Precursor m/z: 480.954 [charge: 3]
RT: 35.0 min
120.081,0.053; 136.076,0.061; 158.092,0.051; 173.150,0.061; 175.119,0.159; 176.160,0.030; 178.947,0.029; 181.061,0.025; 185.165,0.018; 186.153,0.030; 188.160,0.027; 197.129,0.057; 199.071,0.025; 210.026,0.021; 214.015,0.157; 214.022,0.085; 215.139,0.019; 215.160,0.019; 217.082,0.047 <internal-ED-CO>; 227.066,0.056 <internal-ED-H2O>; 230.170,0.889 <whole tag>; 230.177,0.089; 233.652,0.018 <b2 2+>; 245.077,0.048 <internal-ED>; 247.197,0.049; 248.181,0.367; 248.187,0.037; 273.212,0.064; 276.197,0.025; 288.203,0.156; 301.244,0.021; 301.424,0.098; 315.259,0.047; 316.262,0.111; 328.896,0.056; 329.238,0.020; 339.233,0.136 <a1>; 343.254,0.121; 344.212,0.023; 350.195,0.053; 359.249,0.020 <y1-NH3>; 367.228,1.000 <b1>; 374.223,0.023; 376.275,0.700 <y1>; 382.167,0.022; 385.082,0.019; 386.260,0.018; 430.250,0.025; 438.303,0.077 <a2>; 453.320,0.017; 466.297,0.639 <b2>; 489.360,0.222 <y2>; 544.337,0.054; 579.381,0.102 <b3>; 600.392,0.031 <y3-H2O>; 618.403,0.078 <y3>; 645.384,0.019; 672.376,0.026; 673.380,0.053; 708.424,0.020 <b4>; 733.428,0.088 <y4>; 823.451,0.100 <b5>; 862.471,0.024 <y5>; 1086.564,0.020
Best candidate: (tmt)-HVIEDEIK(tmt) [0.99]
Elemental formula: C59[13C]8H111N13[15N]2O19 | Cleavages seen: 7 of 7 | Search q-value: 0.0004 | Protein: Adenomatous polyposis coli protein (Apc, Q61315) | Location: 1052-1059 | Protein's organism: Mus musculus | Measured neutral mass: 1439.840 Da

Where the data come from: In terms of species, the sample is from Mus musculus. Conditions of this sample: run type: fraction series; material: hippocampus; time: 12 months of age; extract: RIPA-insoluble fraction (8 M urea, 2% SDS); tmt mix: wild type and N40K transgenic; fraction: 29. Peptides were generated by digestion with trypsin. The mass spectrometer used was Q Exactive HF, with HCD as the fragmentation method.